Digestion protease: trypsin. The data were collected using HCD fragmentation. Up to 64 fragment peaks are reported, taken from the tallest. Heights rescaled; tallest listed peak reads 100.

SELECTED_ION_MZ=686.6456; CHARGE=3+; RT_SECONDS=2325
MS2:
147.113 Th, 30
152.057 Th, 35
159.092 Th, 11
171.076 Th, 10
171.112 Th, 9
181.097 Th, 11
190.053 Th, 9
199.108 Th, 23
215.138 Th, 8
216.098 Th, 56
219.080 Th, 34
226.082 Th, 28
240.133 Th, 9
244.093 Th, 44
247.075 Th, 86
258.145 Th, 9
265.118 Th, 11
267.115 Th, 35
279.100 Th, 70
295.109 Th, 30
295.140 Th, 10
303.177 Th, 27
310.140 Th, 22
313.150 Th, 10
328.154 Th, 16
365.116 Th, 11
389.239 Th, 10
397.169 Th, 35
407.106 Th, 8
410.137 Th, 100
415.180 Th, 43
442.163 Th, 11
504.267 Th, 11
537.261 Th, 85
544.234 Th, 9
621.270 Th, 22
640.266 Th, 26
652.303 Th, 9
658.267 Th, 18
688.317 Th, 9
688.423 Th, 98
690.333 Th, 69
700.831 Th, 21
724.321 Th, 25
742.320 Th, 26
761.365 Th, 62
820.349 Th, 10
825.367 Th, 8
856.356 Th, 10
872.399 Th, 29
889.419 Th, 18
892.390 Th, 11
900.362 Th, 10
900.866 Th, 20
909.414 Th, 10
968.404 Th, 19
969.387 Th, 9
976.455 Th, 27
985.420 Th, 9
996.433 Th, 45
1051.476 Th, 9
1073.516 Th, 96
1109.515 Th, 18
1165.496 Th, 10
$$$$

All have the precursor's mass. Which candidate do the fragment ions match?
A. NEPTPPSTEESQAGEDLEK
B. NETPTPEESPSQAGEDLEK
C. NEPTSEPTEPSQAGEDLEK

C
b and y ions matched: 8 for A, 11 for B and 15 for C.

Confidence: firm
Matched peaks: y1 at 147.113, y3 at 389.239, y4 at 504.267, y6 at 690.333, y7 at 761.365, y8 at 889.419, y9 at 976.455, y10 at 1073.516, y10²⁺ at 537.261, y12²⁺ at 652.303, y13²⁺ at 700.831, b2 at 244.093, b6 at 658.267, b8 at 856.356, b9 at 985.420, y2-H2O at 258.145, y8-NH3 at 872.399, b2-H2O at 226.082, b6-H2O at 640.266, a2 at 216.098, a3 at 313.150, internal-EPTS at 415.180